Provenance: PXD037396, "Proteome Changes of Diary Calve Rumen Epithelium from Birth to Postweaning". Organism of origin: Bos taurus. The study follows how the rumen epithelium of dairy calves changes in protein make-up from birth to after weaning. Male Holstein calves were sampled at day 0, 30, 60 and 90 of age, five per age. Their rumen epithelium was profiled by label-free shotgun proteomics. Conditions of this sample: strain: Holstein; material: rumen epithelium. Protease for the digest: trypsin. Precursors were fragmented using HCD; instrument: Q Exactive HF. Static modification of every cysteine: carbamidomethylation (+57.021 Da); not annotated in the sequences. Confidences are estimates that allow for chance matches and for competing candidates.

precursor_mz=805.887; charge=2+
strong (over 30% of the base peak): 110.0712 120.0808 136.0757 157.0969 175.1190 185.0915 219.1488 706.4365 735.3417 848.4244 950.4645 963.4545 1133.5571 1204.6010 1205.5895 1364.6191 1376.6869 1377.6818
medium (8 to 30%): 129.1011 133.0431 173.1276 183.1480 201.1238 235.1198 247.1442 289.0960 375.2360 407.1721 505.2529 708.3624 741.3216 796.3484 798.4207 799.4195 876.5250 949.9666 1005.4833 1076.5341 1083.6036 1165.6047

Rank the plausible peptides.
VFCAGLDLTEICGR (confidence 99%)

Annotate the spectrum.
- y1, 175.1190
- y4, 505.2529
- y6, 735.3417
- y7, 848.4244
- y8, 963.4545
- y9, 1076.5341
- y10, 1133.5571
- y11, 1204.6010
- y12, 1364.6191
- b2, 247.1442
- b3, 407.1721
- a2, 219.1488
- internal CAG, 289.0960
- immonium F, 120.0808
- immonium C(cam), 133.0431